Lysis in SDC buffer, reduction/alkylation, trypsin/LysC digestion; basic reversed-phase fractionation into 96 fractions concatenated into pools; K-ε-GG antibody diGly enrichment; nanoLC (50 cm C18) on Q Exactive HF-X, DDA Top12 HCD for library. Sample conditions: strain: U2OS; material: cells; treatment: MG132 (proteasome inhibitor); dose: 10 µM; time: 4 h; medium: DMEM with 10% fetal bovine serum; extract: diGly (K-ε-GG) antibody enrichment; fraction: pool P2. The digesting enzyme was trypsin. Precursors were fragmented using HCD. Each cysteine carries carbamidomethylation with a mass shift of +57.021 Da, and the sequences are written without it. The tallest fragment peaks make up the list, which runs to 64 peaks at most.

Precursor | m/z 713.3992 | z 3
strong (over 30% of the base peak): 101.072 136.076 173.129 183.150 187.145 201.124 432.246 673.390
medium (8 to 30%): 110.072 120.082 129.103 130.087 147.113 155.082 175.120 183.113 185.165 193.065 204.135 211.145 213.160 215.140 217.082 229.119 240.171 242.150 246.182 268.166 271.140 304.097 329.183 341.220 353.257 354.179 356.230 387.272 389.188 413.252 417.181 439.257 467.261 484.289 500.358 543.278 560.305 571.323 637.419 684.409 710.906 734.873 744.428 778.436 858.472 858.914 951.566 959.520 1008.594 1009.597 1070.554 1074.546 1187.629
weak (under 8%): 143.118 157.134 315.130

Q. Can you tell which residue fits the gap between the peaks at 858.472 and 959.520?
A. The residue matching the gap of 101.048 is threonine (T), residue mass 101.048.

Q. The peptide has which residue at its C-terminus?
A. Lysine (K).

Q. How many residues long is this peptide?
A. Residue count: 19.

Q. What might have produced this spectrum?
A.
- SLQK(gg)IGPILDTNALQGEVK	very high, 99%

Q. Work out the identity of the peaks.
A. 173.129 [a2] | 101.072 [immonium Q] | 201.124 [b2] | 432.246 [y4] | 673.390 [y6] | 147.113 [y1] | 246.182 [y2] | 1074.546 [y10] | 744.428 [y7] | 858.472 [y8] | 560.305 [y5] | 268.166 [IGP internal] | 129.103 [y1-H2O] | 959.520 [y9] | 1187.629 [y11] | 543.278 [y5-NH3] | 684.409 [b5] | 130.087 [y1-NH3] | 484.289 [LQK(gg) internal] | 951.566 [b8] | 329.183 [b3] | 413.252 [K(gg)IG internal] | 571.323 [b4] | 439.257 [PILD internal] | 183.113 [b2-H2O] | 315.130 [QGE internal]

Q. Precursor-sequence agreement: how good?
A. The m/z calculates to 713.3987, so the error is +0.7 ppm.

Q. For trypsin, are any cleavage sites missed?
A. None.

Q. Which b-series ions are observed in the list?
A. b2, b3, b4, b5 and b8.